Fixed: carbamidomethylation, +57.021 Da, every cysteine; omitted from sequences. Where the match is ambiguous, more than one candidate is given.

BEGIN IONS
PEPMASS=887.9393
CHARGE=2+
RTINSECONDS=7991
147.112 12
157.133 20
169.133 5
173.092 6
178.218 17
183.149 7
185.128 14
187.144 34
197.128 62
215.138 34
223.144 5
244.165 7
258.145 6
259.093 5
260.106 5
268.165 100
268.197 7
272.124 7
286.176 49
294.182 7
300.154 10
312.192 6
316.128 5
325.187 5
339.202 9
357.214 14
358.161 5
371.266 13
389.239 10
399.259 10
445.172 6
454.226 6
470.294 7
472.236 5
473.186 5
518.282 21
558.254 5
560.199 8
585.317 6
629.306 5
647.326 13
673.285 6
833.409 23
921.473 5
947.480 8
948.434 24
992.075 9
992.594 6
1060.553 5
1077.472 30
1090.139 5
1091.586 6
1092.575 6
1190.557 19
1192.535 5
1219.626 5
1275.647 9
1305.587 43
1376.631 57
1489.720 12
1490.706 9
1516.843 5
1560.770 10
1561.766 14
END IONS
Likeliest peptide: LTALADLEDWEELEK
Confidence: 99%
Mods: none
Calculated monoisotopic mass: 1773.8673 Da
Precursor mass error: -1.8 ppm
Bond coverage: 12 of 14
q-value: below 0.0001
From protein: Vacuolar protein sorting-associated protein 16 homolog (VPS16, Q9H269)
Order not fixed by the main ion series: L1-T2, L13-E14
Assignments: {"147.11": "y1", "157.13": "internal-AL-CO", "173.09": "internal-TA", "185.13": "internal-AL", "187.14": "a2", "197.13": "b2-H2O", "215.14": "b2", "258.15": "y2-H2O", "259.09": "internal-EE", "268.17": "b3-H2O", "286.18": "b3", "300.15": "internal-LAD", "316.13": "internal-WE", "357.21": "internal-TALA", "358.16": "internal-DLE", "371.27": "a4", "389.24": "y3", "399.26": "b4", "445.17": "internal-WEE", "470.29": "b5", "473.19": "internal-DLED", "518.28": "y4", "558.25": "internal-WEEL", "560.20": "internal-EDWE", "585.32": "b6", "629.31": "y5-H2O", "647.33": "y5", "833.41": "y6", "948.43": "y7", "1077.47": "y8", "1190.56": "y9", "1305.59": "y10", "1376.63": "y11", "1489.72": "y12"}

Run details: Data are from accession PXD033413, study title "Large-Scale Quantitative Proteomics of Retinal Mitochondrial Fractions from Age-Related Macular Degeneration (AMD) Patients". This sample is of Homo sapiens origin. Recorded for this sample: material: retinal pigment epithelium, organelle-enriched fraction; clinical group: early AMD (Minnesota Grading System stage 2). Digestion of the proteins employed trypsin. Mass spectrometer used: Orbitrap Fusion Lumos.